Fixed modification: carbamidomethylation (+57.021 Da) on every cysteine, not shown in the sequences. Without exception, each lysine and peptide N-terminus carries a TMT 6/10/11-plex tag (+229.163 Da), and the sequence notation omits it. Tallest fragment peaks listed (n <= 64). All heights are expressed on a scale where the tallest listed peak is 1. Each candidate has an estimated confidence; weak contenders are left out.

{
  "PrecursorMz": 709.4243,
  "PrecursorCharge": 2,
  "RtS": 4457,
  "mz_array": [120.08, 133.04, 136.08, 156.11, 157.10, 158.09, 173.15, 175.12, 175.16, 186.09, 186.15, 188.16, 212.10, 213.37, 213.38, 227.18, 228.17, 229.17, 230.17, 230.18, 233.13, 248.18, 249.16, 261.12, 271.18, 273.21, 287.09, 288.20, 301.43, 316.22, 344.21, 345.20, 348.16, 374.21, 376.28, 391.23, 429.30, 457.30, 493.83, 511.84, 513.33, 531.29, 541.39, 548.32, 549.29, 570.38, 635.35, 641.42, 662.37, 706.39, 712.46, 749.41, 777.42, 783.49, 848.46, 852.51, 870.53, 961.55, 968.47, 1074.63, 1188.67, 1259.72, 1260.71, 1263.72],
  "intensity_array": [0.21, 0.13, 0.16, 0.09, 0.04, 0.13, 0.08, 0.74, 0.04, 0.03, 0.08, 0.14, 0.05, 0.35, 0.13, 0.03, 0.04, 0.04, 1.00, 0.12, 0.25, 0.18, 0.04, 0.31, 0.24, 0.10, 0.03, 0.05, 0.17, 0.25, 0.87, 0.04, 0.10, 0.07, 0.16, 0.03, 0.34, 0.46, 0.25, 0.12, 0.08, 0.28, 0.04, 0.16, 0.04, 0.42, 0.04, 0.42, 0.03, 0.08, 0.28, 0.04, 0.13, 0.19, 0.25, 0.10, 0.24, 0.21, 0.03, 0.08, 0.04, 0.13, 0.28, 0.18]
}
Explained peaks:
136.08  imm Y
158.09  y1-NH3+
175.12  y1+
227.18  internal IL
230.17  whole tag
233.13  internal PY-CO
261.12  internal PY
271.18  y2-NH3+
288.20  y2+
316.22  a1+
344.21  b1+
348.16  internal SPY
374.21  internal PYI
429.30  a2+
457.30  b2+
531.29  y4-NH3+
548.32  y4+
570.38  b3+
635.35  y5+
641.42  b4+
706.39  y6+
712.46  b5+
777.42  y7+
783.49  b6+
848.46  y8+
852.51  b7-H2O+
870.53  b7+
961.55  y9+
1074.63  y10+
Rank 1: NILAAASPYIR
Chance of being right: 0.99
Alternatives: nothing close
Monoisotopic mass: 1416.8292 Da
Mass error: +3.4 ppm
Intensity explained: 69%
Backbone bonds with an ion: 9 of 10
Measured neutral mass: 1416.834 Da
Order not fixed by the main ion series: P8-Y9

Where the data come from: The specimen is from Mus musculus. Conditions of this sample: run type: fraction series; material: hippocampus; time: 12 months of age; extract: RIPA-insoluble fraction (8 M urea, 2% SDS); tmt mix: wild type and N40K transgenic; fraction: 32. Peptides were produced with trypsin as the protease. These are HCD spectra acquired on Q Exactive HF.